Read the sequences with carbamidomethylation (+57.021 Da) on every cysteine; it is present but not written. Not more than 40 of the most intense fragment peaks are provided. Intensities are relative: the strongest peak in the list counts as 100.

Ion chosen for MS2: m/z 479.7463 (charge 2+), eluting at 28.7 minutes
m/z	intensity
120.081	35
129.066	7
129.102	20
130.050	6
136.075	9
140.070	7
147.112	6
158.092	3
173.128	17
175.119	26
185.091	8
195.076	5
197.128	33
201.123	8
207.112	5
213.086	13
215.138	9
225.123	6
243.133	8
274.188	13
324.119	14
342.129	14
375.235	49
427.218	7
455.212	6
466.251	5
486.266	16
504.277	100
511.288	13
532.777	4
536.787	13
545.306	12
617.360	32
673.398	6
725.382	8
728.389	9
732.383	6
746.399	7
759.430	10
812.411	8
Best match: (pyro)-QTEIETVR
ID confidence: 0.99
Modified residues: cyclisation to pyroglutamate on the N-terminus; Calculated mass: 957.4767 Da; Matched intensity: 63%; Bond coverage: 6 of 7; Measured neutral mass: 957.478 Da
Labelled peaks: 175.119 is y1; 274.188 is y2; 375.235 is y3; 504.277 is y4; 617.360 is y5; 746.399 is y6; 213.086 is b2; 342.129 is b3; 455.212 is b4; 158.092 is y1-NH3; 486.266 is y4-H2O; 728.389 is y6-H2O; 195.076 is b2-H2O; 324.119 is b3-H2O; 185.091 is a2; 427.218 is a4; 173.128 is internal-TV-CO; 201.123 is internal-TV; 215.138 is internal-EI-CO; 225.123 is internal-EI-H2O; 243.133 is internal-EI

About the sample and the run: The protein sample was treated with trypsin for digestion. Fragmentation | HCD.